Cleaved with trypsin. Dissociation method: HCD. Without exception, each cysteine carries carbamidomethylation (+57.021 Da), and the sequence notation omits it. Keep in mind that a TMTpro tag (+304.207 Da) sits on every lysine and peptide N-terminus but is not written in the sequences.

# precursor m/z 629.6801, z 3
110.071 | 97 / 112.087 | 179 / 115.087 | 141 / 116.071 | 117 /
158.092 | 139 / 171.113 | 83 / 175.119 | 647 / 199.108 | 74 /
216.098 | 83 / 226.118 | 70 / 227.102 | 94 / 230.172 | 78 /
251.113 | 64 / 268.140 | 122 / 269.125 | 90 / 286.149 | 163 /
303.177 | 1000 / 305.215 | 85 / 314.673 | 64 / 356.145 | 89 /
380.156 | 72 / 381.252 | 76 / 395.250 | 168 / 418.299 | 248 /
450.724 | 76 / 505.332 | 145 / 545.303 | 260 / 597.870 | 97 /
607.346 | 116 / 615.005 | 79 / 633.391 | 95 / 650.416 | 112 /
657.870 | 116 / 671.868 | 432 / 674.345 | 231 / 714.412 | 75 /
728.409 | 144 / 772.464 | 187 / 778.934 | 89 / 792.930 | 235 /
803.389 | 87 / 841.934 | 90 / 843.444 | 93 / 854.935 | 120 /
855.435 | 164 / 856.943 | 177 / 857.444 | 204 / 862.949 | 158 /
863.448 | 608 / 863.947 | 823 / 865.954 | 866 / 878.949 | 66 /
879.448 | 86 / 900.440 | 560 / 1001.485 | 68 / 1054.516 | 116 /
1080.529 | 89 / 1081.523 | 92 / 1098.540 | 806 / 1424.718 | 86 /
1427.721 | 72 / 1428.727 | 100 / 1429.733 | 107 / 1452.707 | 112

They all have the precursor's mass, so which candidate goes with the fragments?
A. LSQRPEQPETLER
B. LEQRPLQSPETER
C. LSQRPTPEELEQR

Select C (LSQRPTPEELEQR).

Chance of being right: 99%
Ion assignments:
ion	m/z
R-NH3 immonium	112.09
y1-NH3	158.09
internal-PT-CO	171.11
y1	175.12
internal-PT	199.11
internal-SQ	216.10
internal-PE	227.10
y2-NH3	286.15
y2	303.18
tag ion	305.22
internal-PEE	356.15
b4++	395.25
b1	418.30
y7++	450.72
b2	505.33
y4	545.30
b8++	607.35
b3	633.39
b9++	671.87
y5	674.35
b10++	728.41
b4-NH3	772.46
b11++	792.93
y6	803.39
y7	900.44
y8	1001.49
y9-H2O	1080.53
y9-NH3	1081.52
y9	1098.54
y12-NH3	1452.71